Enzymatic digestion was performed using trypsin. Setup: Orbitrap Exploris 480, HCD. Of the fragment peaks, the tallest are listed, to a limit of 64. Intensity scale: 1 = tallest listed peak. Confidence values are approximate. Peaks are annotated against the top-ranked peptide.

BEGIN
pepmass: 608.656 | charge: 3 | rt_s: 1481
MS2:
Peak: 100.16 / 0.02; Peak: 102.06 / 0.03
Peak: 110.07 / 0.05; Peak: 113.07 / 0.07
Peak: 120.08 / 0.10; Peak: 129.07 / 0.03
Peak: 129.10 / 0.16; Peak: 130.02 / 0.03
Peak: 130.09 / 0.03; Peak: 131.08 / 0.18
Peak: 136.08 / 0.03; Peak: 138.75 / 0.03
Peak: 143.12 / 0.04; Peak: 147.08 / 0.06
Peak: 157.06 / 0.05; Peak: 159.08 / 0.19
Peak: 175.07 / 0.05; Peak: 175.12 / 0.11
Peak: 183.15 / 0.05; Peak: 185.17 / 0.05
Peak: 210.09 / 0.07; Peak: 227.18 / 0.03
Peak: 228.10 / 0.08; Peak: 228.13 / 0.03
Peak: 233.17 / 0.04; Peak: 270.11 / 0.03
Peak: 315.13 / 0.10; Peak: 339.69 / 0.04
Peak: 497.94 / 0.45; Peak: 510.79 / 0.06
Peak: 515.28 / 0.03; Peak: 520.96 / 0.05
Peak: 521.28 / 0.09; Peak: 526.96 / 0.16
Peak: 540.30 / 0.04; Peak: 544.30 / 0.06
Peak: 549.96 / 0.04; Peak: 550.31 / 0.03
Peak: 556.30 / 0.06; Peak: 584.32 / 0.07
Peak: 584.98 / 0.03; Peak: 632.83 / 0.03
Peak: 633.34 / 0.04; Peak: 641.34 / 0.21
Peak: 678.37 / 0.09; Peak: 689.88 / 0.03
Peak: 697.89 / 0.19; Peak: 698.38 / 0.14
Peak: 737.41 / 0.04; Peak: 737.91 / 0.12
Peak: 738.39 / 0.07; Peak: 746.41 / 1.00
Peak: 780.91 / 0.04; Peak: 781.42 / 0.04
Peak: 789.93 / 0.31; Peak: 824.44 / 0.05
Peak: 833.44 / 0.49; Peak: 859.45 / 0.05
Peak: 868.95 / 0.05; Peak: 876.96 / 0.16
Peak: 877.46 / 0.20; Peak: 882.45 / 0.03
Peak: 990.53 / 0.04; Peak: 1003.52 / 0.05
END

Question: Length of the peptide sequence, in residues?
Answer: It has 16 residues.

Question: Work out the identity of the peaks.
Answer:
ion	m/z
immonium E	102.06
immonium F	120.08
a2	131.08
internal-SS-CO	147.08
internal-SS-H2O	157.06
b2	159.08
internal-SS	175.07
y1	175.12
b3-H2O	228.10
b4-H2O	315.13
y5^2	339.69
y8^2	510.79
y13^3	526.96
y9^2	584.32
y15^3	584.98
y10-NH3^2	632.83
y10^2	641.34
y5	678.37
y11^2	697.89
y12-H2O^2	737.41
y12-NH3^2	737.91
y12^2	746.41
y13-H2O^2	780.91
y13-NH3^2	781.42
y13^2	789.93
y14-H2O^2	824.44
y14^2	833.44
y15^2	876.96
y15^2 M+1	877.46

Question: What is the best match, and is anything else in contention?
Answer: ASSSPLNFKVDEAFRR
P(correct): 99%
Competing matches: none